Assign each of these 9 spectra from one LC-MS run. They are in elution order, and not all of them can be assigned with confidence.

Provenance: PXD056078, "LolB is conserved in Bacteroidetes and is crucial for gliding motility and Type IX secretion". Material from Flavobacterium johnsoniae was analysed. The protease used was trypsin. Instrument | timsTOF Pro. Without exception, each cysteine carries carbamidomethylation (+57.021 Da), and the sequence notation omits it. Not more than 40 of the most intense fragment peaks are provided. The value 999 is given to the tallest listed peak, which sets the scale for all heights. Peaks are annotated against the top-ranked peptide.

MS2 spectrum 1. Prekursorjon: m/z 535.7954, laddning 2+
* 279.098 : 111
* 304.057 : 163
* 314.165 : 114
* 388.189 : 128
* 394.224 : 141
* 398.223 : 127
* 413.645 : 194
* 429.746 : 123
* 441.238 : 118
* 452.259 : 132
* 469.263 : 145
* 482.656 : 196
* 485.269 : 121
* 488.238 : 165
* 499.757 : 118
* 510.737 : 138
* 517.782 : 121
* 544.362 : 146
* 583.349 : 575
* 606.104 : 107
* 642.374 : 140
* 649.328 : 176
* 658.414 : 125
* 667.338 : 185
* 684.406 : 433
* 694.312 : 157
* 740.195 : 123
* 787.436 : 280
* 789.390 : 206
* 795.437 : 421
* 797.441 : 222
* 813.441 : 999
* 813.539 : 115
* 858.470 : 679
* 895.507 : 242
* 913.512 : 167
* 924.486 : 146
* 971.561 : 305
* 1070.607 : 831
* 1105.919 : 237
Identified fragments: 583.349 y5, 684.406 y6, 813.441 y7, 488.238 b5, 924.486 b9, 452.259 y4-H2O, 795.437 y7-H2O, 398.223 y7-H2O²⁺
Peptide call: GTVETLHSVK
Certainty: fairly high
Close rivals: none in contention
Calculated mass: 1069.5768 Da

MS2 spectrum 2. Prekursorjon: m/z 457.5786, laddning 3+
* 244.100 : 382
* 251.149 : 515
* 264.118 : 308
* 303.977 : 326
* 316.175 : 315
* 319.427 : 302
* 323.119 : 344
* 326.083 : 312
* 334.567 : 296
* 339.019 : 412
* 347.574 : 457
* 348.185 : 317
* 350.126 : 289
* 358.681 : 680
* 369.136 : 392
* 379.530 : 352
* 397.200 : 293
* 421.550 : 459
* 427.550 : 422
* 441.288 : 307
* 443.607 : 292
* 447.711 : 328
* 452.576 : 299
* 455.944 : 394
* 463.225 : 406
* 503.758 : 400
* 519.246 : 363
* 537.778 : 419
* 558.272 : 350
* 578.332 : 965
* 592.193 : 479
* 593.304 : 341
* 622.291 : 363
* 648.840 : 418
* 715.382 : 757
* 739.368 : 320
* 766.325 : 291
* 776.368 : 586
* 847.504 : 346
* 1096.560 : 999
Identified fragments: 578.332 y5, 715.382 y6, 397.200 b7²⁺, 648.840 y11-NH3²⁺, 776.368 b7-NH3
Peptide call: GNKNEIHFVQGK
Certainty: low
Close rivals: none in contention

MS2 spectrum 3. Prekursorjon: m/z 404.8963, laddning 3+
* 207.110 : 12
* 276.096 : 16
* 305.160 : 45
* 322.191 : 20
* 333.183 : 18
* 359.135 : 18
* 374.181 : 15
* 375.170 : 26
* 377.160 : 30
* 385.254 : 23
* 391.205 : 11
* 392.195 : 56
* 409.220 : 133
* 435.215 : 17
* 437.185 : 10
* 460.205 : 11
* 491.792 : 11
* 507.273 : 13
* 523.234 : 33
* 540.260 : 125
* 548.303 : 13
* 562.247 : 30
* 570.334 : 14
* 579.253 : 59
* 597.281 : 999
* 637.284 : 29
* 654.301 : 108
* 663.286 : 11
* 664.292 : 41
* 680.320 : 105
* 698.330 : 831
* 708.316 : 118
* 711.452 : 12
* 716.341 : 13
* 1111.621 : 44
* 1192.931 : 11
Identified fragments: 385.254 y3, 711.452 y6, 491.792 y8²⁺, 1111.621 y9
Peptide call: TEDRVNLPIR
Certainty: fairly high
Close rivals: none in contention
Calculated mass: 1211.6622 Da

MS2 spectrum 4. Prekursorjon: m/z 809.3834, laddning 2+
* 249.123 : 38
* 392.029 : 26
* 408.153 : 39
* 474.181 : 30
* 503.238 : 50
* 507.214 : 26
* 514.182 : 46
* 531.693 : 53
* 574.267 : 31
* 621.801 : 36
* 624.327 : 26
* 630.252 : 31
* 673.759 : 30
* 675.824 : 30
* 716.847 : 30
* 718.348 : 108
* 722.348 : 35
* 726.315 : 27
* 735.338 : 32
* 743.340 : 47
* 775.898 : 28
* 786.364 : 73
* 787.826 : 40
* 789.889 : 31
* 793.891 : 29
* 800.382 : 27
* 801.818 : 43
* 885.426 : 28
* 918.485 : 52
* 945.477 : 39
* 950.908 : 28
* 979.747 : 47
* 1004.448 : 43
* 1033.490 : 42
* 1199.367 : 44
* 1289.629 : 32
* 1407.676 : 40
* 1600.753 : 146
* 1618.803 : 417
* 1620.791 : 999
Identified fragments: 503.238 y5, 800.382 precursor-H2O²⁺
Peptide call: EGFESSDIHISPDGK
Certainty: low
Close rivals: none in contention

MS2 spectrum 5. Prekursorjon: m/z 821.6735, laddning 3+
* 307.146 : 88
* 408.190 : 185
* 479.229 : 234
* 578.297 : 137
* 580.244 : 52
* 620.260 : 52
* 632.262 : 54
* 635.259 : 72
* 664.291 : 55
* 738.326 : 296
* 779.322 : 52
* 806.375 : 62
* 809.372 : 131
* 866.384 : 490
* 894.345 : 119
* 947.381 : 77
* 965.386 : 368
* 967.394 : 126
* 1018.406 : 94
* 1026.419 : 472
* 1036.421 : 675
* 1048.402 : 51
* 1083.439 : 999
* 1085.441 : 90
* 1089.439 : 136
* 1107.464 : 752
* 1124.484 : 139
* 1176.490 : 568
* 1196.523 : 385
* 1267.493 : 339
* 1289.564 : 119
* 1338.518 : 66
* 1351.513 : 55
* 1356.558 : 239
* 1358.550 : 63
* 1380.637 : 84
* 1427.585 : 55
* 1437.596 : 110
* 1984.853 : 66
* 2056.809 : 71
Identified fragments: 307.146 y2, 408.190 y3, 479.229 y4, 578.297 y5, 738.326 y6, 809.372 y7, 866.384 y8, 1026.419 y9, 1083.439 y10, 1196.523 y11, 1356.558 y12, 1427.585 y13, 632.262 b6, 779.322 b7, 894.345 b8, 965.386 b9, 1036.421 b10, 1107.464 b11, 1267.493 b12, 1437.596 b14, 947.381 b9-H2O, 1018.406 b10-H2O, 1089.439 b11-H2O
Peptide call: DDADKSFDAAACIGCGACVATCK
Certainty: high
Close rivals: none in contention
Calculated mass: 2461.9971 Da

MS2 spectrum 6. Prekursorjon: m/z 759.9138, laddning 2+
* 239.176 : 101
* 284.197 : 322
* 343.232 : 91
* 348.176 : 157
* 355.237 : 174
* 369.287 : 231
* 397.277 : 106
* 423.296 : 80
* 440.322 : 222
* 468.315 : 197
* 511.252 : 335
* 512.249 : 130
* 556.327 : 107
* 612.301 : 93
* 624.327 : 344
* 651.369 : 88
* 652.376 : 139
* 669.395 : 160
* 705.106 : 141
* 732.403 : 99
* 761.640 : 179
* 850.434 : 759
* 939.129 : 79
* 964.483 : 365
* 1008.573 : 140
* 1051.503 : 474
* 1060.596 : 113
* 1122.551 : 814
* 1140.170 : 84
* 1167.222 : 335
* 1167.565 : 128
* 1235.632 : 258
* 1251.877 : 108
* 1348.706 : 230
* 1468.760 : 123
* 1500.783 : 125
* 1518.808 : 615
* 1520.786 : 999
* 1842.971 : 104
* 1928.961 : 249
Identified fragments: 511.252 y4, 624.327 y5, 850.434 y7, 964.483 y8, 1051.503 y9, 1122.551 y10, 1235.632 y11, 1348.706 y12, 284.197 b3, 397.277 b4, 468.315 b5, 669.395 b7, 1008.573 b10, 652.376 b7-NH3, 369.287 a4, 440.322 a5, 1518.808 precursor, 355.237 int. GLLA
Peptide call: IGLLASNPELYSNK
Certainty: high
Close rivals: none in contention
Calculated mass: 1517.8090 Da

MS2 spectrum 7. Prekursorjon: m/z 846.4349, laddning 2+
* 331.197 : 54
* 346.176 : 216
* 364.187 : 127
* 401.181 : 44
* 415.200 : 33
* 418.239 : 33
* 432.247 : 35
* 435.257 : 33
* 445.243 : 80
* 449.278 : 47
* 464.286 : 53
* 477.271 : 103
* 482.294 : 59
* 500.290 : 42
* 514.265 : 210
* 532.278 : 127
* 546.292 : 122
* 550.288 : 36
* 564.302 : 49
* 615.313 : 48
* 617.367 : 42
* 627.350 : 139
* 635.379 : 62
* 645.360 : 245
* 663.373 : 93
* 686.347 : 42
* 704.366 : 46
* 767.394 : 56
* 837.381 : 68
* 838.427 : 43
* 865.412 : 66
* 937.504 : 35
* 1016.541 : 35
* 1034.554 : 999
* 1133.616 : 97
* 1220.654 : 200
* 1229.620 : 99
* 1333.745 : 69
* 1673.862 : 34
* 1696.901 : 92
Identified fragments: 1229.620 y10, 615.313 y10²⁺, 364.187 b3, 346.176 b3-H2O, 445.243 b4-H2O
Peptide call: VYTVPLISDWENQK
Certainty: low
Close rivals: none in contention

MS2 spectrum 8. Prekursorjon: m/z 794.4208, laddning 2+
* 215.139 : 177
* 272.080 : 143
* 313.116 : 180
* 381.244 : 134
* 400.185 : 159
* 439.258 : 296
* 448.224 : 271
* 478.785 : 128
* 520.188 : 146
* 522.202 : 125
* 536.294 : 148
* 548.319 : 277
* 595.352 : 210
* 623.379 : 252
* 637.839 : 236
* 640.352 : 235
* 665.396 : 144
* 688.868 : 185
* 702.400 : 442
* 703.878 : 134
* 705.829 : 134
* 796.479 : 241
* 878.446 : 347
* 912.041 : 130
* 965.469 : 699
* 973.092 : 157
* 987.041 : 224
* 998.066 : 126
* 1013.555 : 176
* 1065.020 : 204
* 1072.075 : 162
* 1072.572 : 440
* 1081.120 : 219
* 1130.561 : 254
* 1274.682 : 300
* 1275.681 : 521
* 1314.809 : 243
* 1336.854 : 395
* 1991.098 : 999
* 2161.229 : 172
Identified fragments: 448.224 y3, 878.446 y7, 965.469 y8, 1274.682 y11, 637.839 y11²⁺, 623.379 b6, 439.258 int. IEPV, 522.202 int. GYDW
Peptide call: AIEPVISPLGYDWK
Certainty: fairly high
Close rivals: none in contention
Calculated mass: 1586.8344 Da

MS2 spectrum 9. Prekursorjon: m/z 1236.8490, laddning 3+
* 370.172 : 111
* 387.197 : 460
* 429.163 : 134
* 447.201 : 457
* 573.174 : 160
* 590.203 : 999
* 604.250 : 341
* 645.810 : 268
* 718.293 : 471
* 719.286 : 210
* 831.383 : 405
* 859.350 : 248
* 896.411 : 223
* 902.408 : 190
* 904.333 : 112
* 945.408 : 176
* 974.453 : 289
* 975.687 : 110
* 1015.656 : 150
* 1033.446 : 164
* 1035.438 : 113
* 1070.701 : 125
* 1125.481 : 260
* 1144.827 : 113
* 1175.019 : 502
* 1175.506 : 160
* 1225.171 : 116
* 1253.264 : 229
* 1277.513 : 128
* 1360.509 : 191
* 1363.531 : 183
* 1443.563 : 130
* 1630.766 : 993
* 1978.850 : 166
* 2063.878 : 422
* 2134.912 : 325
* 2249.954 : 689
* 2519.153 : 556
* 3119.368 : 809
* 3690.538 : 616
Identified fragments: 387.197 y3, 604.250 y5, 718.293 y6, 831.383 y7, 902.408 y8, 645.810 y12²⁺, 1630.766 y15, 2063.878 y19, 2134.912 y20, 2249.954 y21, 1125.481 y21²⁺, 1175.019 y22²⁺, 2519.153 y24, 3119.368 y30, 590.203 b5, 1360.509 b13, 370.172 y3-NH3, 573.174 b5-NH3, 429.163 int. PDTD
Peptide call: [Gln->pyro-Glu]-QFNGCPDTDGDGIVDASDACPNEFGLAALNGCPDR
Certainty: fairly high
Close rivals: none in contention
Calculated mass: 3707.5199 Da